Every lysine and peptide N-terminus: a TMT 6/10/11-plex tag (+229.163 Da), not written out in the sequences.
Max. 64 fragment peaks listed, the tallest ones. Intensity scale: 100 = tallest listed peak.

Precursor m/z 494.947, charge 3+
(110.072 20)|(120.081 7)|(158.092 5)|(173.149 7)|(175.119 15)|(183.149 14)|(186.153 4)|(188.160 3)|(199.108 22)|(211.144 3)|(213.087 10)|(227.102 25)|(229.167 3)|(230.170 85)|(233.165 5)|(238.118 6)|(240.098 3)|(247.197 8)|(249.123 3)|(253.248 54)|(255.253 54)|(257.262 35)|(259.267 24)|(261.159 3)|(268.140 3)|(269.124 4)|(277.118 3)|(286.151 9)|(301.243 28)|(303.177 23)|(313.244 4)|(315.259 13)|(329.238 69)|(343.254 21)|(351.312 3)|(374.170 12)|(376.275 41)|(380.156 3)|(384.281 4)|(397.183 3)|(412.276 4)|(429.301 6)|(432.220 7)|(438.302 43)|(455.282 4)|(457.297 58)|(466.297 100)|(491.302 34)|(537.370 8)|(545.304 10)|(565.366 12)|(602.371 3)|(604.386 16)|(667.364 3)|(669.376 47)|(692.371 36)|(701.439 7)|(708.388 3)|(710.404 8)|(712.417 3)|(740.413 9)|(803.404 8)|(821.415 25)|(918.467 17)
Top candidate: VHVPEFLEQR 0.99
PTMs: only the fixed ones
Elemental formula: C65[13C]4H108N17[15N]O18
Bond coverage: 9 of 9
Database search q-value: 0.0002
Protein match: aspartate--tRNA ligase (KIW84_060721, A0A9D4W273)
Position in protein: 469-478
Organism: Pisum sativum
Observed mass: 1481.819 Da
Residues the ladder does not order: none
Peak identities: {"110.072": "immonium H", "120.081": "immonium F", "158.092": "y1-NH3", "175.119": "y1", "230.170": "tag ion", "286.151": "y2-NH3", "301.243": "a1", "303.177": "y2", "329.238": "b1", "374.170": "PEF internal", "432.220": "y3", "438.302": "a2", "466.297": "b2", "537.370": "a3", "545.304": "y4", "565.366": "b3", "692.371": "y5", "803.404": "y6-H2O", "821.415": "y6", "918.467": "y7"}

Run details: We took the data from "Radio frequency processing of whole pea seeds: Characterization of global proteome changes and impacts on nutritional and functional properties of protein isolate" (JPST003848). Species of origin: Lathyrus oleraceus subsp. oleraceus. The sample: material: seed protein isolate. For digestion, trypsin was used. These spectra were measured on Q Exactive.